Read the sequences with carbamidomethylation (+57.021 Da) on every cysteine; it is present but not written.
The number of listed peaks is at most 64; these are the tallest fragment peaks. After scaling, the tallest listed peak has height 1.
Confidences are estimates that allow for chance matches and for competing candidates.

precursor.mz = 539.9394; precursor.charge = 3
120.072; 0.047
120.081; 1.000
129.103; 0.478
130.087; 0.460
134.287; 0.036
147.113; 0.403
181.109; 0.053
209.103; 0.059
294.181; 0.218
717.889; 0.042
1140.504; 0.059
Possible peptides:
1) HADRDEPFTALAFK (prob. 90%)
Precursor mass error: +1.0 ppm; Bond coverage: 4 of 13; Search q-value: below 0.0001; Order not fixed by the main ion series: H1-A2, D3-A10, L11-A12
Peak identities: 120.081 (imm. F); 129.103 (y1-H2O); 130.087 (y1-NH3); 147.113 (y1); 181.109 (a2); 209.103 (b2); 294.181 (y2); 1140.504 (b10)

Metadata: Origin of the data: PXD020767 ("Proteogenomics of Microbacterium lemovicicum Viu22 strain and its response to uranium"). The sample was sourced from Microbacterium sp. LEw-1055. Experimental condition: strain: Viu22. The peptides come from proteins digested with trypsin. Instrument of acquisition: Q Exactive HF.